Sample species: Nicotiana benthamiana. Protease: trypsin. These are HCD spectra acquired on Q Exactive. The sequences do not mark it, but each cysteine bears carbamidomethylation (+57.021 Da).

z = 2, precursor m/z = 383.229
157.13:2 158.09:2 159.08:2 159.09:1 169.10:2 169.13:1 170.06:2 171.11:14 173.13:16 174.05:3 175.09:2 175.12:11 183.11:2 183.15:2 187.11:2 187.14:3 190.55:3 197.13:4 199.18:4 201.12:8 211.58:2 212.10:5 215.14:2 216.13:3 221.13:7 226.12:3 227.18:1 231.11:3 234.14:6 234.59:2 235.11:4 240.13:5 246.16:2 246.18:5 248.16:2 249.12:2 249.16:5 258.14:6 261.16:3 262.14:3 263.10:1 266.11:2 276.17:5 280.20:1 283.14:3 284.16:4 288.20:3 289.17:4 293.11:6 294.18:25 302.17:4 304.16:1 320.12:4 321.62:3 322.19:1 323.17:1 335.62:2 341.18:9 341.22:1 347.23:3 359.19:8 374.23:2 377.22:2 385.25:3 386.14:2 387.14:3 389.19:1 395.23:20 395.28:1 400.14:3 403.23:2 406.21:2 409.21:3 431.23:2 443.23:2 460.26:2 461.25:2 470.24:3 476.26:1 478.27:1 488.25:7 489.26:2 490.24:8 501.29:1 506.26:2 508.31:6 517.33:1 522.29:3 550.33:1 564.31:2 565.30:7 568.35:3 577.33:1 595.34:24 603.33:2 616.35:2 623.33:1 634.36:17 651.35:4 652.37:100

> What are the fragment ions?
171.11 [b2], 173.13 [internal SL-CO], 183.11 [internal SL-H2O], 187.14 [internal LT-CO], 197.13 [internal LT-H2O], 201.12 [internal SL], 215.14 [internal LT], 221.13 [internal TF-CO], 231.11 [internal TF-H2O], 240.13 [b3-H2O], 249.12 [internal TF], 258.14 [b3], 276.17 [y2-H2O], 284.16 [internal SLT-H2O], 289.17 [y5-H2O^2+], 294.18 [y2], 302.17 [internal SLT], 359.19 [internal GSLT], 377.22 [y3-H2O], 395.23 [y3], 508.31 [y4], 577.33 [y5-H2O], 595.34 [y5], 634.36 [y6-H2O], 652.37 [y6]

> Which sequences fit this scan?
{"LGSLTFK": "confident"}